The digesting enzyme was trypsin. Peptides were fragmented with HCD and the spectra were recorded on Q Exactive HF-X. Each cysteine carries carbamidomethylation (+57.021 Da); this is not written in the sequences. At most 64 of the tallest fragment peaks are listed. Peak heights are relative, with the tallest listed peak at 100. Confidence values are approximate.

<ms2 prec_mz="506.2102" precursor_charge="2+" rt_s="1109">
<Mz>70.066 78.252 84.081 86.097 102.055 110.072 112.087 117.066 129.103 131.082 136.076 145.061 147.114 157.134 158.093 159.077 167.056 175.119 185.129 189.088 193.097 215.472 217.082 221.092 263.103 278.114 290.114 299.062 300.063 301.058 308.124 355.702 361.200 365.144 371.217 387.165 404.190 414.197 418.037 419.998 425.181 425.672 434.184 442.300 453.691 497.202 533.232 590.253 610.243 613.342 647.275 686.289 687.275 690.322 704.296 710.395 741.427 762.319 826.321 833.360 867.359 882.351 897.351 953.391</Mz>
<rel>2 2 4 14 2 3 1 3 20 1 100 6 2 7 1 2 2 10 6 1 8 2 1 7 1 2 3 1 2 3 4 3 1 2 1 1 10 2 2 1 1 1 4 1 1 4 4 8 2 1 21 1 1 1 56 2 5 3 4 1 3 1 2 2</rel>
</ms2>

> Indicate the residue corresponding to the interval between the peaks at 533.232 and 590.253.
With a residue mass of 57.021, glycine (G) matches the gap of 57.021.

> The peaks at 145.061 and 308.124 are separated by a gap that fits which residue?
The spacing of 163.063 matches tyrosine (Y), whose residue mass is 163.063.

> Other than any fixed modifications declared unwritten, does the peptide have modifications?
No modifications to list.

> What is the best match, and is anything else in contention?
SGYGGGEGGDR, very high, 99%

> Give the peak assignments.
- 102.055: imm. E
- 112.087: imm. R-NH3
- 117.066: a2
- 136.076: imm. Y
- 145.061: b2
- 158.093: y1-NH3
- 175.119: y1
- 193.097: int(GY-CO)
- 221.092: int(GY)
- 278.114: int(GYG)
- 290.114: b3-H2O
- 308.124: b3
- 365.144: b4
- 387.165: y4-NH3
- 404.190: y4
- 425.181: y9-H2O^2
- 425.672: y9-NH3^2
- 434.184: y9^2
- 453.691: y10-H2O^2
- 497.202: parent-H2O^2
- 533.232: y5
- 590.253: y6
- 647.275: y7
- 686.289: y8-H2O
- 687.275: y8-NH3
- 704.296: y8
- 867.359: y9